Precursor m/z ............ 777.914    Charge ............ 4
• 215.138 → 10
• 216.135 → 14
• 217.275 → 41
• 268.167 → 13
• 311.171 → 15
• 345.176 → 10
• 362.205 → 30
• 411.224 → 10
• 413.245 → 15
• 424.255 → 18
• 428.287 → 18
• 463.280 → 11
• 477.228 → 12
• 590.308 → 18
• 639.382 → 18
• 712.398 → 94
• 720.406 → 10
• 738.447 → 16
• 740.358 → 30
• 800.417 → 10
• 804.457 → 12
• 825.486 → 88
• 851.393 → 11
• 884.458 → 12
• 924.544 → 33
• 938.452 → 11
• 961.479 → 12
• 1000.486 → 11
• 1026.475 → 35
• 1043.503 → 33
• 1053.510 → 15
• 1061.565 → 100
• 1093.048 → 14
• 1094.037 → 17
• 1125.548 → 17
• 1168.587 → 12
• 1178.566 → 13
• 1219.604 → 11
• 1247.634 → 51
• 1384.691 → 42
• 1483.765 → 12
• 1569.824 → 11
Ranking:
  SVSKPVNLVVSSADEIVHWPFQVIDNTK [90%]
Modified residues: none
Molecular formula: C141H222N36O43
Theoretical neutral mass: 3107.6291 Da
Intensity explained: 62%
Protein's organism: Streptococcus mutans
Neutral mass: 3107.627 Da
Interpreted peaks:
- y9, 1061.565
- b7, 712.398
- b8, 825.486
- y10, 1247.634
- y11, 1384.691
- b9, 924.544
- y18^2, 1043.503
- y3, 362.205
- int PVNL, 424.255
- y5, 590.308
- int PVN, 311.171
- b8^2, 413.245
- y19^2, 1093.048
- int SK, 216.135
- y12, 1483.765
- y4, 477.228
- y7-NH3, 800.417
- y3-NH3, 345.176

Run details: The biological material was derived from Streptococcus mutans serotype C. Streptococcus mutans wild type and deletion mutants of sortase A and the 4'-phosphopantetheinyl transferase Sfp were compared. These runs are the proteomes of cytoplasmic membrane preparations from each strain. The design tests how the gene deletions change the membrane proteome. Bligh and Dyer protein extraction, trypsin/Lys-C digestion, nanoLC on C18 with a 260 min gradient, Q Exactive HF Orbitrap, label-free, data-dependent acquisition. Proteolysis: trypsin. The instrument was Q Exactive HF.